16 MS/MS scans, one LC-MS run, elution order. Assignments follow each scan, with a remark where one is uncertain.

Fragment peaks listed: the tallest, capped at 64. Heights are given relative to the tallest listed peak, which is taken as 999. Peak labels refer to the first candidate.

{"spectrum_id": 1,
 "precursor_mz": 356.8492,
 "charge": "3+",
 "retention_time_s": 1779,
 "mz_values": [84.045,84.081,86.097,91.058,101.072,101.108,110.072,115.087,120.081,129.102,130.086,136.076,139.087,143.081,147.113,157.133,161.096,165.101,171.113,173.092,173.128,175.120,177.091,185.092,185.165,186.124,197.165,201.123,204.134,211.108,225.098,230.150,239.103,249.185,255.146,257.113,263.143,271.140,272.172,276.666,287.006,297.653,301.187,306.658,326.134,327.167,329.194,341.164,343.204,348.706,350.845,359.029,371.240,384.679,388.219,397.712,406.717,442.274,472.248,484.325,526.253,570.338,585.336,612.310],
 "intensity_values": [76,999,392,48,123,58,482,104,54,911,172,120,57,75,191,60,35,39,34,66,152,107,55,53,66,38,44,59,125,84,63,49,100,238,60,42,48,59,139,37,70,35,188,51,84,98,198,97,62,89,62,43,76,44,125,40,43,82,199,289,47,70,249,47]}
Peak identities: 147.113 y1+ +K, 204.134 y2+ +G, 301.187 y3+ +P, 388.219 y4+ +S, 129.102 y1-H2O+, 130.086 y1-NH3+, 186.124 y2-H2O+, 350.845 prec-H2O+++, 84.081 imm(K-NH3), 101.108 imm(K), 120.081 imm(F)
Potential peptides:
1. TFTSFPSPGK: moderate

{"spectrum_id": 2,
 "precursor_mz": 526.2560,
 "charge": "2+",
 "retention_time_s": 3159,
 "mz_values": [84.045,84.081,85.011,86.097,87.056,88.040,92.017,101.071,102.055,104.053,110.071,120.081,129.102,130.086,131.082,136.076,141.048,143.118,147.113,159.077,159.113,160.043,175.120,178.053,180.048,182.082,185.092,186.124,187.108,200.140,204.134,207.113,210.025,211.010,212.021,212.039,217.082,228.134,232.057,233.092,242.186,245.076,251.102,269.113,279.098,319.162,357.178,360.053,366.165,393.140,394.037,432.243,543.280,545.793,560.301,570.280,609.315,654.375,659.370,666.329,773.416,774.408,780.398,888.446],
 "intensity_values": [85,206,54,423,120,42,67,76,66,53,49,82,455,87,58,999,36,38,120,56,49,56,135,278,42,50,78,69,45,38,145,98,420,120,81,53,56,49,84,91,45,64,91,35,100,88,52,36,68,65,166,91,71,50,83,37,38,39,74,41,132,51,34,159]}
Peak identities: 147.113 y1+ +K, 204.134 y2+ +G, 319.162 y3+ +D, 432.243 y4+ +L, 560.301 y5+ +Q, 659.370 y6+ +V, 773.416 y7+ +N, 888.446 y8+ +N(deam), 279.098 b2+ +YN(deam), 393.140 b3+ +N, 129.102 y1-H2O+, 130.086 y1-NH3+, 186.124 y2-H2O+, 187.108 y2-NH3+, 543.280 y5-NH3+, 251.102 a2+, 200.140 int(VQ-CO), 228.134 int(VQ), 357.178 int(QLD), 84.045 imm(Q-NH3), 84.081 imm(K-NH3), 86.097 imm(L/I), 87.056 imm(N), 88.040 imm(D), 101.071 imm(Q), 136.076 imm(Y)
Potential peptides:
1. YN(deam)NVQLDGK: very high
PTMs: deamidation on N2
Mass error: -0.7 ppm
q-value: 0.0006

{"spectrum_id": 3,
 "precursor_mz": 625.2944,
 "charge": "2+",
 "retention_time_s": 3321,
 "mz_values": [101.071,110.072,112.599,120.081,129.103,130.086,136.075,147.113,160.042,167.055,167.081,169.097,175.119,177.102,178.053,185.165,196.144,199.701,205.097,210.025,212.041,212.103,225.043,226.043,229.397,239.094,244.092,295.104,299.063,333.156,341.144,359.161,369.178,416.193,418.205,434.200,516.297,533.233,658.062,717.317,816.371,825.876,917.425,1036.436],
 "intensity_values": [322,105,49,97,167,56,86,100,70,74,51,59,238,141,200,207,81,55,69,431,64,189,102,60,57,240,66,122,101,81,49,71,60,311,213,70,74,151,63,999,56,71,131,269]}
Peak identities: 175.119 y1+ +R, 418.205 y3+ +NE, 533.233 y4+ +N(deam), 717.317 y6+ +PS, 359.161 y6++, 917.425 y8+ +TV, 205.097 b2+ +GF, 333.156 b3+ +Q, 434.200 b4+ +T, 416.193 b4-H2O+, 177.102 a2+, 244.092 int(NE), 101.071 imm(Q), 120.081 imm(F)
Potential peptides:
1. GFQTVPSN(deam)NER: very high
PTMs: deamidation on N8
Mass error: +0.6 ppm
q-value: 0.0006

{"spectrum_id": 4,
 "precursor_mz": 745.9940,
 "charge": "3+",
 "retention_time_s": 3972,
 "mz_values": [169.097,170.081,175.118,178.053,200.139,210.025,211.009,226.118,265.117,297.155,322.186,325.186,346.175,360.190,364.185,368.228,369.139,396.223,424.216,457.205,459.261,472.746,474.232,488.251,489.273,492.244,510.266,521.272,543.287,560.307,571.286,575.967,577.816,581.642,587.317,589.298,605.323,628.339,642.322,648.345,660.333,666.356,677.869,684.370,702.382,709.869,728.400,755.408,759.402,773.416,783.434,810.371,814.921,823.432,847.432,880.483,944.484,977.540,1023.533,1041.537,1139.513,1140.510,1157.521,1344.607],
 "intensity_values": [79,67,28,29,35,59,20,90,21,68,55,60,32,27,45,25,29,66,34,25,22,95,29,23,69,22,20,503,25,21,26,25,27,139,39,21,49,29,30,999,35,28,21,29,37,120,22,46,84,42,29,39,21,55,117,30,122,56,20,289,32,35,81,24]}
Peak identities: 175.118 y1+ +R, 488.251 y4+ +PSQ(deam), 589.298 y5+ +T, 702.382 y6+ +I, 571.286 y5-H2O+, 684.370 y6-H2O+
Potential peptides:
1. C(cam)DEGAAEDMRAAQEITPSQ(deam)R: low

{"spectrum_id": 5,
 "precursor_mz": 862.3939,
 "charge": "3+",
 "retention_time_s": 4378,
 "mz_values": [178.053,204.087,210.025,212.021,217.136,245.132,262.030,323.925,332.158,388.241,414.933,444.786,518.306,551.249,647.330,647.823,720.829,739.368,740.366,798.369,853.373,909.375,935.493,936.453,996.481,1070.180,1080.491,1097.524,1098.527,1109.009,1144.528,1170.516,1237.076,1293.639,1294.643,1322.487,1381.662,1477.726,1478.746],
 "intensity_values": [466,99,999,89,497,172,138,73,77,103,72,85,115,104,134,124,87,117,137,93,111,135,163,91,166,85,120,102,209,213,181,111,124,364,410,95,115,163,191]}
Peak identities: 518.306 y4+, 996.481 y8+, 1097.524 y9+ +T, 1293.639 y11+ +PV, 647.330 y11++, 1477.726 y13+ +PS, 739.368 y13++, 245.132 b2+ +ML, 1080.491 y9-NH3+, 217.136 a2+, 1098.527 y9+ 13C, 1294.643 y11+ 13C
Potential peptides:
1. MLSSEENNSNPSPVTYEADNTKR isolated at M+2: moderate
2. MLSSEENNSN(deam)PSPVTYEADNTKR isolated at M+1: very low
3. MLSSEENN(deam)SNPSPVTYEADNTKR isolated at M+1: very low
4. MLSSEEN(deam)NSNPSPVTYEADNTKR isolated at M+1: very low
Deamidation and a 13C precursor both add about 1 Da.

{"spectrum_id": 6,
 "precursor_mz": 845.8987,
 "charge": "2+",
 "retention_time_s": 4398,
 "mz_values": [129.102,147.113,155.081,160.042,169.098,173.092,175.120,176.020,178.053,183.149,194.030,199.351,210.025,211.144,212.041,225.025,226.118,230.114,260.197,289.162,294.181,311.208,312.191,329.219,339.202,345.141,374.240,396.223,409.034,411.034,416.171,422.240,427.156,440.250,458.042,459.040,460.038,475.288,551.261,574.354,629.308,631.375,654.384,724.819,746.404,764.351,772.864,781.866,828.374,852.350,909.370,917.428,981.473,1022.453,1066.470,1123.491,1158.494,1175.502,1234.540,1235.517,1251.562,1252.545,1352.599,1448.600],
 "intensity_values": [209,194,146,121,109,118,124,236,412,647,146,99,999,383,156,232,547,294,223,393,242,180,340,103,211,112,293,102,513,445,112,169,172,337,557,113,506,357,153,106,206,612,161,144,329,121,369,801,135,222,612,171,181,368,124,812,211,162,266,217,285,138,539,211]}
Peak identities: 147.113 y1+ +K, 260.197 y2+ +L, 374.240 y3+ +N, 475.288 y4+ +T, 574.354 y5+ +V, 631.375 y6+ +G, 746.404 y7+ +N(deam), 1066.470 y9+ +C(cam)C(cam), 1123.491 y10+ +G, 1251.562 y11+ +Q, 1352.599 y12+ +T, 781.866 y14++ +PL, 226.118 b3+ +GAP, 339.202 b4+ +L, 440.250 b5+ +T, 129.102 y1-H2O+, 1234.540 y11-NH3+, 724.819 y13-NH3++, 772.864 y14-H2O++, 422.240 b5-H2O+, 311.208 a4+, 294.181 int(PLT-H2O), 312.191 int(PLT)
Potential peptides:
1. GAPLTQGC(cam)C(cam)N(deam)GVTNLK: very high
PTMs: carbamidomethylation on C8, carbamidomethylation on C9 and deamidation on N10
Mass error: +0.8 ppm
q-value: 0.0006

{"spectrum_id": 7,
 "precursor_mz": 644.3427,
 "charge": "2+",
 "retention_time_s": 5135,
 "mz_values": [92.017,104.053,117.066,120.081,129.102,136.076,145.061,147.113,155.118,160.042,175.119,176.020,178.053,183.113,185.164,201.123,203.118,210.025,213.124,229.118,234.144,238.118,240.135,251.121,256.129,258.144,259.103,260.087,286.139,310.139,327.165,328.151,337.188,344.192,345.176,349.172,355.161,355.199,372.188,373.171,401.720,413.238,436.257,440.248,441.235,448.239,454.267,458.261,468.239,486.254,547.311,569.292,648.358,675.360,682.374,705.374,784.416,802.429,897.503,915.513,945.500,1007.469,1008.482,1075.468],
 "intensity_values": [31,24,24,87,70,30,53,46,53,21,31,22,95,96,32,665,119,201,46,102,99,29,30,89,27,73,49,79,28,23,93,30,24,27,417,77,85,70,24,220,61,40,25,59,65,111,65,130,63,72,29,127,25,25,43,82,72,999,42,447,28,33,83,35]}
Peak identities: 147.113 y1+ +K, 234.144 y2+ +S, 349.172 y3+ +D, 448.239 y4+ +V, 547.311 y5+ +V, 648.358 y6+ +T, 705.374 y7+ +G, 802.429 y8+ +P, 401.720 y8++, 915.513 y9+ +L, 458.261 y9++, 145.061 b2+ +SG, 260.087 b3+ +N(deam), 373.171 b4+ +I, 486.254 b5+ +L, 129.102 y1-H2O+, 784.416 y8-H2O+, 897.503 y9-H2O+, 355.161 b4-H2O+, 117.066 a2+, 345.176 a4+, 183.113 int(TV-H2O), 201.123 int(TV), 229.118 int(N(deam)I), 238.118 int(PGT-H2O), 240.135 int(GTV-H2O), 256.129 int(PGT), 258.144 int(GTV), 286.139 int(GN(deam)I), 355.199 int(PGTV), 454.267 int(PGTVV), 569.292 int(PGTVVD)
Potential peptides:
1. SGN(deam)ILPGTVVDSK: very high
PTMs: deamidation on N3
Mass error: -0.7 ppm
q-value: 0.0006

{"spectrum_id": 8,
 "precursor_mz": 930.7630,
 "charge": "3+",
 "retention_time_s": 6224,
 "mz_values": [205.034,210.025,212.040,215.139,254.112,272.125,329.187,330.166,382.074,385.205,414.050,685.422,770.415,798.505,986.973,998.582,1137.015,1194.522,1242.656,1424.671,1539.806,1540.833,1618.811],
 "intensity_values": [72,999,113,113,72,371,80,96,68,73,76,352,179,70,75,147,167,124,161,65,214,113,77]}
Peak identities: 685.422 y6+, 798.505 y7+ +L, 998.582 y9+ +AE, 1242.656 y11+ +DE, 1539.806 y14+ +PTV, 770.415 y14++, 1137.015 y21++, 1194.522 y22++ +D, 330.166 y3-NH3+, 272.125 b3-H2O+, 385.205 b4-H2O+, 215.139 int(TL)
Potential peptides:
1. STTLDGDEDDDSPTVDEAELPKIEAK: high
PTMs: none
Mass error: +2.1 ppm
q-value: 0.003
Taxon: Arabidopsis thaliana

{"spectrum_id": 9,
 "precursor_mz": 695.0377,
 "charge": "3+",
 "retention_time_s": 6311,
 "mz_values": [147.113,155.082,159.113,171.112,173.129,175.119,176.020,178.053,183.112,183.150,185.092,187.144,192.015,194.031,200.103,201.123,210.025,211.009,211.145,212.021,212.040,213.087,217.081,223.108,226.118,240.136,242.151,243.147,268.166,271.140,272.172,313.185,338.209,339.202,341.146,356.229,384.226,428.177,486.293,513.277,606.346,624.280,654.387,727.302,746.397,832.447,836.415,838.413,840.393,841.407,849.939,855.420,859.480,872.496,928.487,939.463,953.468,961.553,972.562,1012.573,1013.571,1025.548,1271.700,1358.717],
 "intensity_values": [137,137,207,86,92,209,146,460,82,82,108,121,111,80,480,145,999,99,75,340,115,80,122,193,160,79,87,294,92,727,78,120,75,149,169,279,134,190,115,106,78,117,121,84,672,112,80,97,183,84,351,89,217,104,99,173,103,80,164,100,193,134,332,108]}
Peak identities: 175.119 y1+ +R, 746.397 y6+, 859.480 y7+ +I, 972.562 y8+ +I, 1271.700 y11+ +PAM, 1358.717 y12+ +S, 849.939 y15++ +PDQ, 200.103 b3+ +AGA, 271.140 b4+ +A, 384.226 b5+ +I, 243.147 a4+, 356.229 a5+, 313.185 int(GAAI), 341.146 int(PDQ), 428.177 int(PDQS)
Potential peptides:
1. AGAAIPDQSPAMIIPSQMKR isolated at M+1: high
PTMs: none
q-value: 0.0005

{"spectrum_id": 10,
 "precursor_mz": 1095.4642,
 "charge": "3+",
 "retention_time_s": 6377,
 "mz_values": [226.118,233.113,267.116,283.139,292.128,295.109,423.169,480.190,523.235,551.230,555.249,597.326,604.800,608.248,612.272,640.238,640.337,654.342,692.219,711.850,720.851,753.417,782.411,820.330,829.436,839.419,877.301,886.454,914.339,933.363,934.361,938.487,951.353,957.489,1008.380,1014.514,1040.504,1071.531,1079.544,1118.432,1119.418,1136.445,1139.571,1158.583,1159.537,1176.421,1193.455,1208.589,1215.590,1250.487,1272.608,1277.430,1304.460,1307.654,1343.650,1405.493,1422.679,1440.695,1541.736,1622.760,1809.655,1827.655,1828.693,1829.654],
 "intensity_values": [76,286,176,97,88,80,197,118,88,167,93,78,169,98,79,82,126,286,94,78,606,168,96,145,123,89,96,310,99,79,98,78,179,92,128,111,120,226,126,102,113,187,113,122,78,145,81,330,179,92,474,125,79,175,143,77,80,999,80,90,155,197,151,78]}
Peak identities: 233.113 y2+ +VD, 829.436 y7+, 886.454 y8+ +G, 957.489 y9+ +A, 1014.514 y10+ +G, 1071.531 y11+ +G, 1158.583 y12+ +S, 1215.590 y13+ +G, 1272.608 y14+ +G, 1343.650 y15+ +A, 1440.695 y16+ +P, 720.851 y16++, 1541.736 y17+ +T, 295.109 b2+ +MY, 423.169 b3+ +Q, 480.190 b4+ +G, 551.230 b5+ +A, 608.248 b6+ +G, 820.330 b8+ +PD, 951.353 b9+ +M, 1008.380 b10+ +G, 1136.445 b12+ +GA, 1193.455 b13+ +G, 1250.487 b14+ +G, 1422.679 y16-H2O+, 711.850 y16-H2O++, 933.363 b9-H2O+, 934.361 b9-NH3+, 1118.432 b12-H2O+, 1119.418 b12-NH3+, 267.116 a2+, 523.235 a5+, 226.118 int(AGP), 283.139 int(GAGP), 292.128 int(YQ), 597.326 int(PKIEE)
Potential peptides:
1. MYQGAGPDMGGAGGM(ox)DDDTPAGGSGGAGPKIEEVD isolated at M+1: high
PTMs: oxidation on M15
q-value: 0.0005

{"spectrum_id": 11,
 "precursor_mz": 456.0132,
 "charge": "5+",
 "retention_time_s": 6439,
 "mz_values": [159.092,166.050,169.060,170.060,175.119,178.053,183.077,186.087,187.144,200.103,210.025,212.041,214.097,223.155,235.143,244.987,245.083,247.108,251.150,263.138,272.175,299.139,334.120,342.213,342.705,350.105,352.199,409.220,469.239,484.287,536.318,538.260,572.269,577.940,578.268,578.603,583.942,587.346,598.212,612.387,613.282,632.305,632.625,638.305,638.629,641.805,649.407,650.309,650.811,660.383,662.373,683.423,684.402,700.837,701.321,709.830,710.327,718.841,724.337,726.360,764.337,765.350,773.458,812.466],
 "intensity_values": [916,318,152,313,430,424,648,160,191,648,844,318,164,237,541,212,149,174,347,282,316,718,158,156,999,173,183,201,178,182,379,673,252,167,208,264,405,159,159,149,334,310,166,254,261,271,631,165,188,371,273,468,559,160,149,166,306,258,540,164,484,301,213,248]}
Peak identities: 175.119 y1+ +R, 352.199 y5++, 650.309 y11++, 718.841 y12++ +H, 583.942 y15+++ +GQQ, 200.103 b2+ +AQ, 469.239 y7-H2O++, 641.805 y11-NH3++, 709.830 y12-H2O++, 710.327 y12-NH3++, 183.077 b2-NH3+, 650.811 y11++ 13C
Potential peptides:
1. AQYYGQQHTGGEHDRDRTR isolated at M+1: high
PTMs: none
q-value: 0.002

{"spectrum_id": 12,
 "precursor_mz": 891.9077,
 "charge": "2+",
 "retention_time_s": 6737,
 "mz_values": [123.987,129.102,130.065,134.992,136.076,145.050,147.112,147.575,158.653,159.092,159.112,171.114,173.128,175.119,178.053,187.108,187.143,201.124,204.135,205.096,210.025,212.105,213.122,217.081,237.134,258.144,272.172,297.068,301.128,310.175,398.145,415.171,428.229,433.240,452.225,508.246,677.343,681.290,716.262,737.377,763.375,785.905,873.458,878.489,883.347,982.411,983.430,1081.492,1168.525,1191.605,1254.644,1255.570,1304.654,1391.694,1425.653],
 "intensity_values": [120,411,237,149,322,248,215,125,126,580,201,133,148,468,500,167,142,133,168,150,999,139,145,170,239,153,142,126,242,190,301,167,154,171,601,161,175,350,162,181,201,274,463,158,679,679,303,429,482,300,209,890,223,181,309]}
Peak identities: 175.119 y1+ +R, 452.225 y4+ +GYG, 681.290 y6+ +NN(deam), 883.347 y8+ +SD, 982.411 y9+ +V, 1081.492 y10+ +V, 1168.525 y11+ +S, 1255.570 y12+ +S, 1425.653 y14+ +GL, 415.171 b4+, 398.145 b4-NH3+, 159.112 int(SV-CO), 171.114 int(GL), 173.128 int(LS-CO), 187.108 int(SV), 201.124 int(LS), 258.144 int(GLS), 301.128 int(NW), 136.076 imm(Y), 159.092 imm(W)
Potential peptides:
1. GNWGLSSVVSDNN(deam)GYGR: high
PTMs: deamidation on N13
Mass error: +2.2 ppm

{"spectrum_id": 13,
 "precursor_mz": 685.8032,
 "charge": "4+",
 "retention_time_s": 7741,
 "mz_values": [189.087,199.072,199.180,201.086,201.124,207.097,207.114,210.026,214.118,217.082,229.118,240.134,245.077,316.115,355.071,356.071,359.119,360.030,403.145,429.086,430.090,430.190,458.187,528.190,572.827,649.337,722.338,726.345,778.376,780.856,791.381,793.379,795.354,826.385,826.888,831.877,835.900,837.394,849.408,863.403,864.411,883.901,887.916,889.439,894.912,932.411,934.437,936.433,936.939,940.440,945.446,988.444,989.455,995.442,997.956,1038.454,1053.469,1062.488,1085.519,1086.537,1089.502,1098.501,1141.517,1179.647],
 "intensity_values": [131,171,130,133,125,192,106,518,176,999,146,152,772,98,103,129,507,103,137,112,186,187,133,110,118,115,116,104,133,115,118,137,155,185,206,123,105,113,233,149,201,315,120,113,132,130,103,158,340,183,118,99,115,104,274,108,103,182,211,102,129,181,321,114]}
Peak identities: 207.097 y2+ +TS, 795.354 y7+, 932.411 y8+ +H, 726.345 y12++, 826.385 y14++ +AE, 883.901 y15++ +D, 940.440 y16++ +L, 997.956 y17++ +D, 1141.517 y20++ +SAE, 245.077 b2+ +DE, 359.119 b3+ +N, 458.187 b4+ +V, 189.087 y2-H2O+, 1053.469 y18-H2O++, 528.190 b5-NH3+, 217.082 a2+, 430.190 a4+, 201.086 int(AE), 201.124 int(DL-CO), 214.118 int(NV), 229.118 int(DL), 316.115 int(AED), 403.145 int(SAED), 826.888 y14++ 13C
Potential peptides:
1. DENVSAEDLDAELDKYHKEAMETS isolated at M+1: very high
PTMs: none
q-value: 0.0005
Taxon: Arabidopsis thaliana

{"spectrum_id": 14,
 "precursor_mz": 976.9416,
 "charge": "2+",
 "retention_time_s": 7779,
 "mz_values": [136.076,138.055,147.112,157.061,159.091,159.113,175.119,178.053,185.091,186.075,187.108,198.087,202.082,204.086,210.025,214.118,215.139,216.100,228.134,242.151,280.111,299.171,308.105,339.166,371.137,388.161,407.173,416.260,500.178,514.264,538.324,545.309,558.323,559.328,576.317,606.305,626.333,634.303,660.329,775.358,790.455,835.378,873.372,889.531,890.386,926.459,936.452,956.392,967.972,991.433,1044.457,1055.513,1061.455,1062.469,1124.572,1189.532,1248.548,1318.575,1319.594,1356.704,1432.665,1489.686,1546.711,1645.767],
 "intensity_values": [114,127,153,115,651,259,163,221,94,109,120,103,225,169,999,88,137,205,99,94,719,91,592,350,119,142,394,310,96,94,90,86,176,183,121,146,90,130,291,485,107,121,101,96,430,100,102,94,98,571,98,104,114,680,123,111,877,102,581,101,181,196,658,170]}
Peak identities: 175.119 y1+ +R, 416.260 y3+ +LQ, 660.329 y5+ +ED, 775.358 y6+ +D, 890.386 y7+ +N(deam), 991.433 y8+ +T, 1062.469 y9+ +A, 1248.548 y10+ +W, 1319.594 y11+ +A, 1432.665 y12+ +L, 1489.686 y13+ +G, 1546.711 y14+ +G, 1645.767 y15+ +V, 308.105 b2+ +C(cam)F, 407.173 b3+ +V, 634.303 b6+ +GGL, 514.264 y4-NH3+, 873.372 y7-NH3+, 1044.457 y9-H2O+, 280.111 a2+, 606.305 a6+, 214.118 int(VGG), 228.134 int(GGL), 242.151 int(LQ), 299.171 int(GGLA), 159.091 imm(W)
Potential peptides:
1. C(cam)FVGGLAWATN(deam)DEDLQR: very high
PTMs: carbamidomethylation on C1 and deamidation on N11
Mass error: -2.4 ppm
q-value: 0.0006

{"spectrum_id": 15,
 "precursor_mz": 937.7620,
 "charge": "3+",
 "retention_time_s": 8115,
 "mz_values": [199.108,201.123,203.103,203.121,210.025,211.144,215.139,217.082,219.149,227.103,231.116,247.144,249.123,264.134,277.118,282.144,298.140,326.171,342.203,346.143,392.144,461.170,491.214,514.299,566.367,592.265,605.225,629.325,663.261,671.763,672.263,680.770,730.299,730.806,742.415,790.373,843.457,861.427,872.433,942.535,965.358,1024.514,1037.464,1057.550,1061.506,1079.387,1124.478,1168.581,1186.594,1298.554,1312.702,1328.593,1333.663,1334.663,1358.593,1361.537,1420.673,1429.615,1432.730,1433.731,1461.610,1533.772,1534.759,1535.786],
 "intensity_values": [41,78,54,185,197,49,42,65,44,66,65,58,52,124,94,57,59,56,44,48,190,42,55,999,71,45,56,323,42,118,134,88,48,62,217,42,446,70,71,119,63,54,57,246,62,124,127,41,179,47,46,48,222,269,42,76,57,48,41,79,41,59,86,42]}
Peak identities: 514.299 y4+, 629.325 y5+ +D, 742.415 y6+ +L, 843.457 y7+ +T, 1057.550 y9+ +DV, 1186.594 y10+ +E, 1333.663 y11+ +F, 1432.730 y12+ +V, 1533.772 y13+ +T, 231.116 b2+ +MV, 346.143 b3+ +D, 461.170 b4+ +D, 605.225 b6+ +GS, 965.358 b10+, 1079.387 b11+ +N, 1168.581 y10-H2O+, 203.121 a2+, 199.108 int(PT), 201.123 int(TV), 203.103 int(TT), 211.144 int(PI), 215.139 int(TL), 219.149 int(VF-CO), 247.144 int(VF), 249.123 int(FE-CO), 277.118 int(FE), 326.171 int(LDP), 392.144 int(FED), 491.214 int(VFED), 1334.663 y11+ 13C, 1433.731 y12+ 13C
Potential peptides:
1. MVDDGSSSADNPTTVFEDVTLDPIER isolated at M+1: very high
PTMs: none
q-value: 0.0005

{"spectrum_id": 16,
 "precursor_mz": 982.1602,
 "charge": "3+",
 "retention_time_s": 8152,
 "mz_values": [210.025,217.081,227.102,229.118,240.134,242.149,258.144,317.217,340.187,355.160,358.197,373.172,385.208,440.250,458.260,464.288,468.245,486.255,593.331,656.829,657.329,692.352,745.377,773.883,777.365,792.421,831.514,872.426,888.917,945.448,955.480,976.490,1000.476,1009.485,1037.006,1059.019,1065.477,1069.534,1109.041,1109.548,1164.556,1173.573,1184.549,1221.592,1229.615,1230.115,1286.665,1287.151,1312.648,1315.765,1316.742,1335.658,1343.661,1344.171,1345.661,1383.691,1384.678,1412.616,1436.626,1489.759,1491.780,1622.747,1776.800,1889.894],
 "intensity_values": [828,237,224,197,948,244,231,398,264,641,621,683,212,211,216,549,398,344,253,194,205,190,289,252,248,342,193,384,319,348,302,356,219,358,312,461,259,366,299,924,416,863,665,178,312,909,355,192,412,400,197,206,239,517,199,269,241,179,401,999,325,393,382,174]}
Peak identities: 317.217 y3+ +GIK, 464.288 y4+ +F, 593.331 y5+ +E, 792.421 y7+ +AQ, 955.480 y8+ +Y, 1069.534 y9+ +N, 1184.549 y10+ +D, 1312.648 y11+ +K, 656.829 y11++, 1383.691 y12+ +A, 692.352 y12++, 773.883 y13++ +Y, 1776.800 y15+ +N(deam)D, 888.917 y15++, 1889.894 y16+ +L, 945.448 y16++, 1009.485 y17++ +Q, 1059.019 y18++ +V, 1109.548 y19++ +T, 1173.573 y20++ +Q, 1230.115 y21++ +L, 1286.665 y22++ +I, 1344.171 y23++ +D, 258.144 b2+ +EK, 373.172 b3+ +D, 486.255 b4+ +I, 1000.476 y17-H2O++, 1164.556 y20-H2O++, 1221.592 y21-NH3++, 1335.658 y23-NH3++, 240.134 b2-H2O+, 355.160 b3-H2O+, 468.245 b4-H2O+, 458.260 a4+, 976.490 prec-NH3+++, 229.118 int(DI), 242.149 int(LQ), 657.329 y11++ 13C
Potential peptides:
1. EKDILQTVQLN(deam)DYAKDNYAQEFGIK: very high
PTMs: deamidation on N11
Mass error: +2.9 ppm
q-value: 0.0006

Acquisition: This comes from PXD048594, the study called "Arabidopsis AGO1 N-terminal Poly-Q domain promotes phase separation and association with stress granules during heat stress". This sample is of Arabidopsis thaliana origin. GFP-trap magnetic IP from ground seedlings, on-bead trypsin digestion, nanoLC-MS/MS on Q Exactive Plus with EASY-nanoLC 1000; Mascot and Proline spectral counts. Experimental condition: material: seedlings, GFP immunoprecipitate. The proteins underwent trypsin digestion. Instrument: Q Exactive Plus.